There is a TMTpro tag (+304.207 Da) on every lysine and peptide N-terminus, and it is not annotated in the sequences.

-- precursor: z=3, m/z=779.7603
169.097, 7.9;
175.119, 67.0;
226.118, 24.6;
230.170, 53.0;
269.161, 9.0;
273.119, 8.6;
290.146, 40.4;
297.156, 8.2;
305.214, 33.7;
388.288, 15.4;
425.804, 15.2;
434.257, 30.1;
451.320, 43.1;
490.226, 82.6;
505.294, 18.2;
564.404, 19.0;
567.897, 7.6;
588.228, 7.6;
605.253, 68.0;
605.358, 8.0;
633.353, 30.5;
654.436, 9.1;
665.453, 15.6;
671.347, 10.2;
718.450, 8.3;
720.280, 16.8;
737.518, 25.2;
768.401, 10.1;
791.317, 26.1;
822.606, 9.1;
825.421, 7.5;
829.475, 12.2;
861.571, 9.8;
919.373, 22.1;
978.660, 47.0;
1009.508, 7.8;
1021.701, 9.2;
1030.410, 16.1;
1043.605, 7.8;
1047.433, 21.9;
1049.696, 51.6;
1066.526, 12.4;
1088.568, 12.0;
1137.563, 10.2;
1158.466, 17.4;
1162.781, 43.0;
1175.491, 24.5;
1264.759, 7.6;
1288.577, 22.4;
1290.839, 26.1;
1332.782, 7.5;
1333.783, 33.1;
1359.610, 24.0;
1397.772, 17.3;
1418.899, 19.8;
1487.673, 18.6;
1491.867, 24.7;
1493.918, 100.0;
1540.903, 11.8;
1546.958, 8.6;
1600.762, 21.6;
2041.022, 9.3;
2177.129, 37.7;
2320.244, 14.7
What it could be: {"KIQALQQQADDAEDR": "almost certain"}
Mods: only the fixed ones; Formula: C86[13C]14H167N25[15N]4O34; Calculated mass: 2336.2581 Da; Error: +0.4 ppm; Intensity explained: 54%; Bonds covered: 13 of 14; From protein: Tropomyosin alpha-4 chain (Tpm4, Q6IRU2); Location: 13-27; Taxon: Mus musculus; Precursor neutral mass: 2336.259 Da
Annotated peaks: 175.119 is y1; 273.119 is y2-17; 290.146 is y2; 305.214 is whole tag; 425.804 is b2^2; 490.226 is y4; 588.228 is y5-17; 605.253 is y5; 720.280 is y6; 737.518 is b1; 791.317 is y7; 822.606 is a2; 919.373 is y8; 978.660 is b3; 1021.701 is a4; 1030.410 is y9-17; 1047.433 is y9; 1049.696 is b4; 1158.466 is y10-17; 1162.781 is b5; 1175.491 is y10; 1288.577 is y11; 1290.839 is b6; 1359.610 is y12; 1418.899 is b7; 1487.673 is y13; 1546.958 is b8; 1600.762 is y14

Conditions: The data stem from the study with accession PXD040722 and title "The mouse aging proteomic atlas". The sample is from Mus musculus. Sample details: strain: C57BL/6J; genotype: wild type; mixed in run: ages 6, 15, 24 and 30 months. Digest: trypsin. Acquisition instrument: Orbitrap Fusion Lumos.